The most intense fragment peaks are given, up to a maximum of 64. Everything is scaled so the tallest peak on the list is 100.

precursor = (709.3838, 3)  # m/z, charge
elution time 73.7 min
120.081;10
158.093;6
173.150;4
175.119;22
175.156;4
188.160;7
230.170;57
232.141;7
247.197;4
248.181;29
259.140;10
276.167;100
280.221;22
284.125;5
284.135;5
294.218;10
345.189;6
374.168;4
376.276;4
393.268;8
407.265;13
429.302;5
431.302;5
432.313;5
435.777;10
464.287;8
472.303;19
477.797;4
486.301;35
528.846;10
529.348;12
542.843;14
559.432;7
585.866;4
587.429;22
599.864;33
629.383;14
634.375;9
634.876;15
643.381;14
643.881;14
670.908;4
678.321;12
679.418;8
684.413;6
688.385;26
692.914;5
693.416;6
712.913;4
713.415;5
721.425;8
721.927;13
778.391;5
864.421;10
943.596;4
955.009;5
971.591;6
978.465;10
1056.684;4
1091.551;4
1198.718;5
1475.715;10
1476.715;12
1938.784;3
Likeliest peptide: [TMT6plex]-K[TMT6plex]PEGTINSVGFM[Oxidation]DTR
Confidence: high
Formula: C86[13C]8H154N22[15N]2O29S; Calculated mass: 2125.1243 Da; Precursor mass error: +2.5 ppm; Intensity explained: 66%; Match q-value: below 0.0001; Protein: Signal-induced proliferation-associated 1-like protein 1 (Sipa1l1, Q8C0T5); Location: 1468-1482; Organism: Mus musculus; Measured neutral mass: 2125.130 Da
Peak labels: {"imm. F": 120.08, "y1-NH3": 158.09, "y1": 175.12, "intact tag": 230.17, "y2-NH3": 259.14, "y2": 276.17, "int(PEG)": 284.13, "b1++": 294.22, "y3-NH3": 374.17, "b3++": 407.27, "b4++": 435.78, "b5++": 486.30, "b6++": 542.84, "a1": 559.43, "b1": 587.43, "b7++": 599.86, "b8-H2O++": 634.38, "b8++": 643.38, "b8++ iso1": 643.88, "y6-CH4SO": 678.32, "b9++": 692.91, "b9++ iso1": 693.42, "b10-NH3++": 712.91, "b10-NH3++ iso1": 713.42, "b10++": 721.43, "b10++ iso1": 721.93, "y8-CH4SO": 864.42, "a5": 943.60, "b5": 971.59, "y9-CH4SO": 978.47, "y10-CH4SO": 1091.55, "b7": 1198.72, "y14-CH4SO": 1475.72, "y14-CH4SO iso1": 1476.72}

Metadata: Origin (species): Mus musculus. The protease used was trypsin. The spectra were recorded on Orbitrap Fusion Lumos.